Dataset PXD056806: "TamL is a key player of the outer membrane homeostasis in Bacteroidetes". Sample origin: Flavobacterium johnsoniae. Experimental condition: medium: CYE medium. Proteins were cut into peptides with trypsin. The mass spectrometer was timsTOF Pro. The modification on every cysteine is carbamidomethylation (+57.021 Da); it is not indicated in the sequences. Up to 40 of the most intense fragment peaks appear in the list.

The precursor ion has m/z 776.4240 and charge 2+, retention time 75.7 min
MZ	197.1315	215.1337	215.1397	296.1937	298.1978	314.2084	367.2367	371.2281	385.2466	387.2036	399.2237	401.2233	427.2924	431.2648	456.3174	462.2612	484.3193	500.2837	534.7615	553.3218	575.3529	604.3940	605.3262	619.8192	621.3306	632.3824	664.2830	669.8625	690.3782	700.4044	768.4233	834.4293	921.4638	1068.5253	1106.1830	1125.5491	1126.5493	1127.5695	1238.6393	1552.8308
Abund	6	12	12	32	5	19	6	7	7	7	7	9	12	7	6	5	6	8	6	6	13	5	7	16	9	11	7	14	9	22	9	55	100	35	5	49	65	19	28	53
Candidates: {"ITVLGFSGSDILSSR": "confident, 99%"}
Modified residues: none; Chemical formula: C68H114N18O23; Calculated mass: 1550.8304 Da; Precursor mass error: +1.9 ppm; From protein: Uncharacterized protein (SAMN05444388_101252, A0A1M5G4N1); Protein's organism: Flavobacterium johnsoniae; Observed mass: 1550.833 Da
Peak assignments: [(462.2612, "y4"), (575.3529, "y5"), (690.3782, "y6"), (834.4293, "y8"), (921.4638, "y9"), (1068.5253, "y10"), (534.7615, "y10²⁺"), (1125.5491, "y11"), (1238.6393, "y12"), (619.8192, "y12²⁺"), (215.1397, "b2"), (314.2084, "b3"), (427.2924, "b4"), (484.3193, "b5"), (197.1315, "b2-H2O"), (296.1937, "b3-H2O"), (700.4044, "b7-H2O"), (456.3174, "a5"), (371.2281, "int(TVLG)"), (1126.5493, "y11 M+1")]